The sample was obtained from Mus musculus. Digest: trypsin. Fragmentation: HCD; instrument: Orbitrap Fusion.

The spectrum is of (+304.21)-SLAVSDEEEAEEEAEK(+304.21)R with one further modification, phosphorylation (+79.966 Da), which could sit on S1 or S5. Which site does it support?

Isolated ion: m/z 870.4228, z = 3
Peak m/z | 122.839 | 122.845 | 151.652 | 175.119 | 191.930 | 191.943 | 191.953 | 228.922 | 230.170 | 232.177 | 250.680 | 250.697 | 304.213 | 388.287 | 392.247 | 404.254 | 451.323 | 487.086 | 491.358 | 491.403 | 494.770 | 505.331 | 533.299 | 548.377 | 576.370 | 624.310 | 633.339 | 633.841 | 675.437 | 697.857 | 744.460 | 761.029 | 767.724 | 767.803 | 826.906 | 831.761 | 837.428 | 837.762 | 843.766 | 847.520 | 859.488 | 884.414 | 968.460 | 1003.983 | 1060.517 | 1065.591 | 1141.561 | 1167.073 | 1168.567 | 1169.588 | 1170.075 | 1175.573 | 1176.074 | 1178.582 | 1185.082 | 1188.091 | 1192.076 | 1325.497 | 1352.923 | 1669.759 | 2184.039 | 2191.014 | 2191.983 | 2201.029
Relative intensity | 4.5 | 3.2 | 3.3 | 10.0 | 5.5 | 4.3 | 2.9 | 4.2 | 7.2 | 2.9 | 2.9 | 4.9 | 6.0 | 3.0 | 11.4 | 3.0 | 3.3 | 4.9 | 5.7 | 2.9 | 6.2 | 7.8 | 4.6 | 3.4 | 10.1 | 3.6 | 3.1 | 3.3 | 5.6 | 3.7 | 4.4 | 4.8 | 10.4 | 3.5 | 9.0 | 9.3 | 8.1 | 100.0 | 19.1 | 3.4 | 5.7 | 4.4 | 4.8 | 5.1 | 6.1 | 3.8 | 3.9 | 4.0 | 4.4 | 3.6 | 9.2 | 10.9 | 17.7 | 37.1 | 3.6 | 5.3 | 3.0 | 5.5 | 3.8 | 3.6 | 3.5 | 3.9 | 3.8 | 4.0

Assigned site S5: (+304.21)-SLAVS(+79.97)DEEEAEEEAEK(+304.21)R. On the basis of b1 at 392.247, b2 at 505.331 and b3 at 576.370, the site that fits is S5, not S1.

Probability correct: 99%
Explained peaks: y1 = 175.119; y2²⁺ = 304.213; b1 = 392.247; y4²⁺ = 404.254; b2 = 505.331; y6²⁺ = 533.299; a3 = 548.377; b3 = 576.370; y8²⁺ = 633.339; y8²⁺ isotope = 633.841; b4 = 675.437; y9²⁺ = 697.857; b5-H3PO4 = 744.460; y11²⁺ = 826.906; precursor-H3PO4³⁺ = 837.762; b6-H3PO4 = 859.488; y12²⁺ = 884.414; y14-H3PO4²⁺ = 968.460; y15-H3PO4²⁺ = 1003.983; y16-H3PO4²⁺ = 1060.517; y6 = 1065.591